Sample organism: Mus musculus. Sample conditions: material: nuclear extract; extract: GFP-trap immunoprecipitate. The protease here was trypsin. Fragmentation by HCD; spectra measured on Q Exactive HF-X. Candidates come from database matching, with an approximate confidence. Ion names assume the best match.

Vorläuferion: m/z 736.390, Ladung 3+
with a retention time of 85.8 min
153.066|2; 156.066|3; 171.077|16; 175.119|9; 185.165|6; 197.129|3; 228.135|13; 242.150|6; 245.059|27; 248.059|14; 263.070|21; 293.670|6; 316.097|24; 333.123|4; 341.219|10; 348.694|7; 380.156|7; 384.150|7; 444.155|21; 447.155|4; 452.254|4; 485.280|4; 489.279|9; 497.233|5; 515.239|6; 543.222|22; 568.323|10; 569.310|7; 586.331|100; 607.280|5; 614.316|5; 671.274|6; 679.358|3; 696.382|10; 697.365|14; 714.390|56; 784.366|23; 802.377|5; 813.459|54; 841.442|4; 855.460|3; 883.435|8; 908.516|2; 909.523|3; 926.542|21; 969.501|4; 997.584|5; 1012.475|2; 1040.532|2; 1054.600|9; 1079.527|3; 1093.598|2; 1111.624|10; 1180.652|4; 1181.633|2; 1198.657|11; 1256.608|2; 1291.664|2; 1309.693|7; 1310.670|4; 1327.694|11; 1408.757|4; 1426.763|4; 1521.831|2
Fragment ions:
y1	175.119
y5	569.310
y6	697.365
y12	1309.693
b7	841.442
b9	969.501
b10	1040.532
b16^2+	855.460
y6-18	679.358
y12-18	1291.664
b11-18^2+	568.323
b13-18^2+	696.382
a7	813.459
Candidate: DKALEQRGAALQQTQAPEPR
Probability: 0.90
Alternative assignments: none close
Modifications: none; Calculated monoisotopic mass: 2206.1454 Da; From protein: Microtubule-associated protein 1A (Map1a, Q9QYR6)